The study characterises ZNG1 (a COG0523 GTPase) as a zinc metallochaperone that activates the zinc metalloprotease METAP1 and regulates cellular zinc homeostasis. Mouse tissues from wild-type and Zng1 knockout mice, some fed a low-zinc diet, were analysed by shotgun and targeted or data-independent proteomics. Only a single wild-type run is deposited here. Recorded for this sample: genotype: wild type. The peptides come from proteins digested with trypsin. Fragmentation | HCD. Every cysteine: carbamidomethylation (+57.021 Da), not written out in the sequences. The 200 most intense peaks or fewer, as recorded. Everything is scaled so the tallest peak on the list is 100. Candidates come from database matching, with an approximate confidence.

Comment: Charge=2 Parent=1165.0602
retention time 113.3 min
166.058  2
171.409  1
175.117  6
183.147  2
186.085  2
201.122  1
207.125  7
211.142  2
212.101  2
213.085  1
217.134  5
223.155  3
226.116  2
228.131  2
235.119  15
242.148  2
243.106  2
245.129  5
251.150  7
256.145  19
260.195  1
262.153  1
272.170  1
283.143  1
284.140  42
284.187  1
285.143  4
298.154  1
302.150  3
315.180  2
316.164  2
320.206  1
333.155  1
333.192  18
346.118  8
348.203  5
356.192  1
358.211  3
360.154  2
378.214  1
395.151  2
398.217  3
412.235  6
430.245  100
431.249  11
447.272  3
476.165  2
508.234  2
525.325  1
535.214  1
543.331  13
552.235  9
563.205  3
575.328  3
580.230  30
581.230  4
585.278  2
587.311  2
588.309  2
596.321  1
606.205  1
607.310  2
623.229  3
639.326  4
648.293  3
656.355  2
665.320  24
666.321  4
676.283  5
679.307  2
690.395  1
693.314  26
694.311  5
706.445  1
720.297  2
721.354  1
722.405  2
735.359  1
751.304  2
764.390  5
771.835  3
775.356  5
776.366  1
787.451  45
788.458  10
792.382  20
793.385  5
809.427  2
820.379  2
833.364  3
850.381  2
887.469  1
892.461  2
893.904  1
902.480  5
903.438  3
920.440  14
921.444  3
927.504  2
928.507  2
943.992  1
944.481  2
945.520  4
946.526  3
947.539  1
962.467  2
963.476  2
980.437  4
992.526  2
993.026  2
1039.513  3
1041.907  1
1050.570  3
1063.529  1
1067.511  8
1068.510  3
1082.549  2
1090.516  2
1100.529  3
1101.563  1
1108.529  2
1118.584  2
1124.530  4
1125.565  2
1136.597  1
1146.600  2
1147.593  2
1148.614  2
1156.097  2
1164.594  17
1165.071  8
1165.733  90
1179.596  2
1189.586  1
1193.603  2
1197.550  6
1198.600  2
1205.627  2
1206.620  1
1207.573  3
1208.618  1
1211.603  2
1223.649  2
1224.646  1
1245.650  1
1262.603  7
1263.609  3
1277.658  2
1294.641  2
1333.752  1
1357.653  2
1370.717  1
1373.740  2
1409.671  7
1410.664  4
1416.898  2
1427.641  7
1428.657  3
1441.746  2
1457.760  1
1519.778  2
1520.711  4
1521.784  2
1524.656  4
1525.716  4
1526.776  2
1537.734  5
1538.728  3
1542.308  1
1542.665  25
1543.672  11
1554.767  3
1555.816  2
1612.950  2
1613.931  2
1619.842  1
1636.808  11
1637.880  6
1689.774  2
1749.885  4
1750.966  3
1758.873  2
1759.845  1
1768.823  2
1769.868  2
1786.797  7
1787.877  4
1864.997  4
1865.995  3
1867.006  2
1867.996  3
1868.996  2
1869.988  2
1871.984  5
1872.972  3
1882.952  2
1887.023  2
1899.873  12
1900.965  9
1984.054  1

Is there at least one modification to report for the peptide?
The answer is no.

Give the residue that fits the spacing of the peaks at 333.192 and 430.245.
Taking the difference yields 97.053, in agreement with proline (P), residue mass 97.053.

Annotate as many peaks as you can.
186.085 (b2); 207.125 (internal PH-CO); 217.134 (internal PF-CO); 223.155 (internal HI-CO); 235.119 (internal PH); 245.129 (internal PF); 251.150 (internal HI); 256.145 (internal PW-CO); 284.140 (internal PW); 285.143 (internal PW M+1); 315.180 (y2-H2O); 316.164 (y2-NH3); 333.155 (internal QFG); 333.192 (y2); 346.118 (b3); 348.203 (internal PHI); 358.211 (internal PFL); 360.154 (internal DPF); 395.151 (internal CPH); 412.235 (y3-H2O); 430.245 (y3); 431.249 (y3 M+1); 447.272 (internal PHIV); 508.234 (internal CPHI); 543.331 (y4); 552.235 (a5); 563.205 (b5-NH3); 575.328 (internal PHIVQ); 580.230 (b5); 581.230 (b5 M+1); 648.293 (b12-NH3 2+); 665.320 (a6); 666.321 (a6 M+1); 676.283 (b6-NH3); 690.395 (y5); 693.314 (b6); 764.390 (a7); 771.835 (b14 2+); 775.356 (b7-NH3); 776.366 (b7-NH3 M+1); 787.451 (y6); 788.458 (y6 M+1); 792.382 (b7); 793.385 (b7 M+1); 893.904 (b16 2+); 902.480 (y7); 920.440 (b8); 921.444 (b8 M+1); 1039.513 (a9); 1067.511 (b9); 1068.510 (b9 M+1); 1124.530 (b10); 1262.603 (y11); 1263.609 (y11 M+1); 1409.671 (y12); 1410.664 (y12 M+1); 1427.641 (b13); 1520.711 (y13-NH3); 1524.656 (b14-H2O); 1537.734 (y13); 1538.728 (y13 M+1); 1542.665 (b14); 1543.672 (b14 M+1); 1636.808 (y14); 1749.885 (y15); 1786.797 (b16); 1899.873 (b17)

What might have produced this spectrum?
ANCPHIVQFGSTDDPFLPWK
Probability: 0.99